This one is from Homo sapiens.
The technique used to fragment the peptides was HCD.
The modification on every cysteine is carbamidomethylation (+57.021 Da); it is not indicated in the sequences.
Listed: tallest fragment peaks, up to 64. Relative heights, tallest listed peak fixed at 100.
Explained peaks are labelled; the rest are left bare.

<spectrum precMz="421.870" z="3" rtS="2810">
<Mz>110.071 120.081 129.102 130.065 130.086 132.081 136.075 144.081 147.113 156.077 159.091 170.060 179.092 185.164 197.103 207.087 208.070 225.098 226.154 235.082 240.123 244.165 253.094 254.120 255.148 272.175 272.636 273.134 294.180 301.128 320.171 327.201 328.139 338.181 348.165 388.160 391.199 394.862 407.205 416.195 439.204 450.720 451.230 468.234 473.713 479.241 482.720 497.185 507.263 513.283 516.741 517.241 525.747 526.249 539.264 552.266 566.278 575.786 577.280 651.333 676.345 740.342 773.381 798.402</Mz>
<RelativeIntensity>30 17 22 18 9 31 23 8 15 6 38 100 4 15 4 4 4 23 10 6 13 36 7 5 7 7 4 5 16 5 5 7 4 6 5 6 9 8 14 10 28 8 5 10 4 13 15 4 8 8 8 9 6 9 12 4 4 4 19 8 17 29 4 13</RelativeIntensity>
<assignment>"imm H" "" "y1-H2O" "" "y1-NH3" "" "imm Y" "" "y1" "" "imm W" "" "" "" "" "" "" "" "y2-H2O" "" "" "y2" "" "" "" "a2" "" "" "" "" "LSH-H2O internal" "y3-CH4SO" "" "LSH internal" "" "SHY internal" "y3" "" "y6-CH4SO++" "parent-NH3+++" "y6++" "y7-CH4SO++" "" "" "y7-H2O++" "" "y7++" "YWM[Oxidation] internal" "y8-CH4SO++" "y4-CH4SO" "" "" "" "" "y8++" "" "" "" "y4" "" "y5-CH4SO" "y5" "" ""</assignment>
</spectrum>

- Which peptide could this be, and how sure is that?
  #1 WLSHYWM[Oxidation]PK [high, 99%]

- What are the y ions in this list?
  y1, y2, y3, y4, y5, y6, y7 and y8.

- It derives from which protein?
  Asparagine synthetase [glutamine-hydrolyzing] (ASNS, P08243), residues 532 to 540.

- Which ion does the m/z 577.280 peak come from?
  m/z: 577.280 | Ion: y4 | Description: the last 4 residues (WMPK), charge 1+